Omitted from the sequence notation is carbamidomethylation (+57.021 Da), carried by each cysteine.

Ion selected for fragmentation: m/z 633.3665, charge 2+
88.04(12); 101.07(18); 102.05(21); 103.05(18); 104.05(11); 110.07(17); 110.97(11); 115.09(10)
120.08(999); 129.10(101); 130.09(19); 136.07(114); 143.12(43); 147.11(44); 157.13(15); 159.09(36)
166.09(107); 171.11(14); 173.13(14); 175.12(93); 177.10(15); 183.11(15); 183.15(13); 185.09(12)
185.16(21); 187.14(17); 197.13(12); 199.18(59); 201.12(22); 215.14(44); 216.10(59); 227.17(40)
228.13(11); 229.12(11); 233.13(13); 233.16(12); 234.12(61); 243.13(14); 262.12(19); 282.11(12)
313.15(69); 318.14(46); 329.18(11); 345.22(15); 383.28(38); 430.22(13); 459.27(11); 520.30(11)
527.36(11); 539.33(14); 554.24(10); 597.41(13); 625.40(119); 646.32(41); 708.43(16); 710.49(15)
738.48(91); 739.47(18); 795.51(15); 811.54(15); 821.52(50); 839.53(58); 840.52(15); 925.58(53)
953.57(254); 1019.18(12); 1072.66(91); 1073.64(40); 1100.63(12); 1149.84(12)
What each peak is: y(1) +F 166.09; y(2) +F 313.15; b(2) +IL 227.17; b(3) +R 383.28; b(5) +LE 625.40; b(6) +L 738.48; b(7) +T 839.53; b(8) +N 953.57; b(9) +F 1100.63; b(7)-18 821.52; a(2) 199.18; a(5) 597.41; a(6) 710.49; a(7) 811.54; a(8) 925.58; int LT-28 187.14; int LT-18 197.13; int LT 215.14; int TN 216.10; int NF-28 234.12; int LE 243.13; int NF 262.12; int LTN 329.18; immonium E 102.05; immonium F 120.08
Peptide candidates: {"ILRLELTNFF": 0.99}
Modifications: none | Elemental formula: C61H96N14O15 | Theoretical neutral mass: 1264.7180 Da | Precursor error: +0.4 ppm | Intensity explained: 66% | Bonds covered: 7 of 9 | Protein's organism: Phaeodactylum tricornutum

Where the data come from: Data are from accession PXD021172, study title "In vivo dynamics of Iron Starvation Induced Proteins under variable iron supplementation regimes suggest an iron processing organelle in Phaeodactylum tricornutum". The sample was taken from Phaeodactylum tricornutum. Experimental condition: material: cells. Cleavage enzyme: trypsin. Acquired on Q Exactive Plus.